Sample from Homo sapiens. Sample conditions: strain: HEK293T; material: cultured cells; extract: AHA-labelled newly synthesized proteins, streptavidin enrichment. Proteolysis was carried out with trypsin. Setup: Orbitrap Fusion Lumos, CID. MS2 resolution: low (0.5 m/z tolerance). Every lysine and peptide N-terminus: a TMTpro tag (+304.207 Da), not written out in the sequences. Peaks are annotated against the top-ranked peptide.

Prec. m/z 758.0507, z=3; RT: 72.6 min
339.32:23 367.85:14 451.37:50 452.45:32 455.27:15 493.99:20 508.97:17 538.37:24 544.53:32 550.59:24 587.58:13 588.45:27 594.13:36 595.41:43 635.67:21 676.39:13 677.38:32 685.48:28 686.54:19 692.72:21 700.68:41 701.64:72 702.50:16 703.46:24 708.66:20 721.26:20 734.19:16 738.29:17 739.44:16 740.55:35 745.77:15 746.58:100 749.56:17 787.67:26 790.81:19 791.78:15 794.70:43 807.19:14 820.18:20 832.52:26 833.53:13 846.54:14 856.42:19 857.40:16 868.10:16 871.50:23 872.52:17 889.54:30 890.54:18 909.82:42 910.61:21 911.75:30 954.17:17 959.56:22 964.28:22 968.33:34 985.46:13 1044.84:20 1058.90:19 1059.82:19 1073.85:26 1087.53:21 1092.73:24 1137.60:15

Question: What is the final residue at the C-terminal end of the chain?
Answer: The residue is lysine (K).

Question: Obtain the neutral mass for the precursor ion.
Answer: A neutral mass of 2271.130 Da follows from (m/z − 1.00728) × 3.

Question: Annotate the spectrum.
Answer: 451.37 = y1; 538.37 = y2; 550.59 = b8++; 587.58 = y8++; 588.45 = b3-H2O; 594.13 = b9++; 868.10 = b14++; 911.75 = b15++ or b6; 968.33 = b7

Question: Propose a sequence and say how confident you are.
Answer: {"STLSSMGMSDAFSQSK": "98%"}

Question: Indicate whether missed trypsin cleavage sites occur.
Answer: Missed cleavages: none.

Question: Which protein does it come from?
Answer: Serpin B10 (SERPINB10, P48595), residues 304 to 319.

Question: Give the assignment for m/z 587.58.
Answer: The peak at m/z 587.58 belongs to y8++, i.e. the last 8 residues (SDAFSQSK), charge 2+.

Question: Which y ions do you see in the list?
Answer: y1, y2 and y8.